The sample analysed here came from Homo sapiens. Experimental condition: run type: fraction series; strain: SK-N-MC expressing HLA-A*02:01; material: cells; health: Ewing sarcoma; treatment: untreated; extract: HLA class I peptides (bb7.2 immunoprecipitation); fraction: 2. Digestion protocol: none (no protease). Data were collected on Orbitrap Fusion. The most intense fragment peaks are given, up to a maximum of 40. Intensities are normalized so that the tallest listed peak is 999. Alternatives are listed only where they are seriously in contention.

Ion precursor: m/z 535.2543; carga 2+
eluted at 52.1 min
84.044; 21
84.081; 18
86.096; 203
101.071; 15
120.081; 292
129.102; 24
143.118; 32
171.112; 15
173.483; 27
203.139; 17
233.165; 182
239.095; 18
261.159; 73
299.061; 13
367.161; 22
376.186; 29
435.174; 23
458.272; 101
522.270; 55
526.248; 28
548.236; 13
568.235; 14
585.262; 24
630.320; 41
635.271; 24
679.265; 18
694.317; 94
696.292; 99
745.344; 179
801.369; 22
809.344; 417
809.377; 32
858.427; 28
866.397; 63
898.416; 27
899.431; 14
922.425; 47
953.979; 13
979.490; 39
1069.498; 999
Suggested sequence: FLDGDSRM(ox)L
Match probability: 99%
Modified residues: oxidation on M8 | Theoretical neutral mass: 1068.4910 Da | Bonds covered: 5 of 8 | Neutral mass: 1068.494 Da
Assigned peaks:
522.270 y4
694.317 y6
809.344 y7
922.425 y8
261.159 b2
376.186 b3
548.236 b5
635.271 b6
458.272 y4-CH4SO
630.320 y6-CH4SO
745.344 y7-CH4SO
858.427 y8-CH4SO
233.165 a2
526.248 prec-H2O++
1069.498 prec
86.096 Imm-L/I
120.081 Imm-F